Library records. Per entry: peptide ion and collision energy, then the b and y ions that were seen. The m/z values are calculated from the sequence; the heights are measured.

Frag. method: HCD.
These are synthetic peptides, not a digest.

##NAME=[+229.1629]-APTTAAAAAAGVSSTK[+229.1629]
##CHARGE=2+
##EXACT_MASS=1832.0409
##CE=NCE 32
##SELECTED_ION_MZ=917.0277
             Ion m/z  RelativeIntensity %           assignment
             301.207                100.0                   b1
             376.276                 50.0                   y1
             477.323                 12.5                   y2
             564.355                 12.5                   y3
             600.355                 12.5                   b4
             651.387                 37.5                   y4
             671.393                 25.0                   b5
             742.430                 37.5                   b6
             807.477                 37.5                   y6
             813.467                 25.0                   b7
             878.514                 37.5                   y7
             884.504                 50.0                   b8
             949.552                 37.5                   y8
             955.541                 25.0                   b9
            1020.589                 37.5                   y9
            1026.578                 25.0                  b10
            1091.626                 37.5                  y10
            1162.663                 25.0                  y11
            1182.668                 12.5                  b12
            1532.848                 62.5                  y15
//

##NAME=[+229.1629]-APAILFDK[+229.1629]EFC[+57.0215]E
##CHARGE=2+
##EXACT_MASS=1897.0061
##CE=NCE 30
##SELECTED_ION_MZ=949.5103
             Ion m/z  RelativeIntensity %           assignment
             301.207                100.0                   b1
             398.260                  3.0                   b2
             469.297                 10.0                   b3
             582.381                 23.0                   b4
             657.913                  9.0                 b8++
             695.465                 17.0                   b5
             722.434                 26.0                 b9++
             795.968                 25.0                b10++
             799.410                 20.0                y11++
             875.984                 26.0                b11++
             941.460                 35.0                   y5
             957.561                 32.0                   b7
            1056.487                 11.0                   y6
            1203.555                 14.0                   y7
            1316.639                 13.0                   y8
            1597.813                 15.0                  y11
//

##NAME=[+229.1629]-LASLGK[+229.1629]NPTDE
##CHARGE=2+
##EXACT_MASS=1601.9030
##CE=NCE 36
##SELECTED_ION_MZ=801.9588
             Ion m/z  RelativeIntensity %           assignment
             148.060                  1.0                   y1
             263.087                  3.0                   y2
             343.254                 62.0                   b1
             364.135                  3.0                   y3
             414.291                 39.0                   b2
             461.188                 17.0                   y4
             501.323                 32.0                   b3
             514.847                 25.0                 b6++
             571.869                 74.0                 b7++
             575.231                  4.0                   y5
             614.407                 18.0                   b4
             620.395                  8.0                 b8++
             670.919                 19.0                 b9++
             671.429                 17.0                   b5
             728.432                100.0                b10++
             932.489                  5.0                   y6
             989.510                 15.0                   y7
            1028.687                  3.0                   b6
            1102.594                  6.0                   y8
            1142.730                  6.0                   b7
            1189.626                  8.0                   y9
            1260.663                 10.0                  y10
//

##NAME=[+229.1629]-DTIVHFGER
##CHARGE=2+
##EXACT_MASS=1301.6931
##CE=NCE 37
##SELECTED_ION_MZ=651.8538
             Ion m/z  RelativeIntensity %           assignment
             175.119                 92.0                   y1
             345.197                 32.0                   b1
             361.183                 12.0                   y3
             398.232                 31.0                 b5++
             446.245                 28.0                   b2
             471.766                  5.0                 b6++
             500.277                 13.0                 b7++
             508.251                 15.0                   y4
             559.329                 62.0                   b3
             564.798                 15.0                 b8++
             658.397                100.0                   b4
             744.379                 19.0                   y6
             795.456                 23.0                   b5
             857.463                 16.0                   y7
             942.525                  8.0                   b6
             958.510                 55.0                   y8
             999.546                  7.0                   b7
            1128.589                 18.0                   b8
//

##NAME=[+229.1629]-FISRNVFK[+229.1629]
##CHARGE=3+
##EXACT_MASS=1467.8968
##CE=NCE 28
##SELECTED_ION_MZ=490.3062
             Ion m/z  RelativeIntensity %           assignment
             262.176                  0.1                 y2++
             367.232                  0.5                 b4++
             376.276                  0.5                   y1
             377.239                  0.1                   b1
             424.253                  0.2                 b5++
             473.787                  0.1                 b6++
             490.298                100.0                 y6++
             523.344                  0.8                   y2
             546.840                  0.2                 y7++
             547.321                  0.2                 b7++
             577.355                  0.1                   b3
             622.413                  0.1                   y3
             736.456                  0.2                   y4
//

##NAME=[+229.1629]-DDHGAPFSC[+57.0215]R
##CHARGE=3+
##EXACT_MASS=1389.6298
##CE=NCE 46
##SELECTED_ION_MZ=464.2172
             Ion m/z  RelativeIntensity %           assignment
             175.119                 17.0                   y1
             299.145                 37.0                 b3++
             327.656                 10.0                 b4++
             335.150                  3.0                   y2
             345.197                 18.0                   b1
             422.182                 11.0                   y3
             460.224                100.0                   b2
             569.250                 18.0                   y4
             597.283                  4.0                   b3
             654.304                  6.0                   b4
             666.303                 13.0                   y5
             794.361                  2.0                   y7
//

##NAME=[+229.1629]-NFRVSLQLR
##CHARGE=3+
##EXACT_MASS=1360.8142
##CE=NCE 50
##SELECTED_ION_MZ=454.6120
             Ion m/z  RelativeIntensity %           assignment
             175.119                 98.0                   y1
             288.203                 15.0                   y2
             324.195                 27.0                 b3++
             344.213                100.0                   b1
             358.227                  2.0                 y6++
             373.729                  4.0                 b4++
             416.262                 13.0                   y3
             417.245                 17.0                 b5++
             473.787                  2.0                 b6++
             491.282                 38.0                   b2
             529.346                  9.0                   y4
             616.378                 30.0                   y5
             715.446                 14.0                   y6
             746.451                  2.0                   b4
             833.483                  2.0                   b5
//

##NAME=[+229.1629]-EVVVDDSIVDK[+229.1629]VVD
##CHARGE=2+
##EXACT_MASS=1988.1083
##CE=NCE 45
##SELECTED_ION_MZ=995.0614
             Ion m/z  RelativeIntensity %           assignment
             359.213                100.0                   b1
             458.281                 65.0                   b2
             557.350                 40.0                   b3
             656.418                 10.0                   b4
             689.440                 10.0                   y4
             771.445                 12.0                   b5
             804.466                  4.0                   y5
             886.472                 16.0                   b6
             903.535                  2.0                   y6
             973.504                  9.0                   b7
            1086.588                  2.0                   b8
            1300.683                  3.0                  b10
//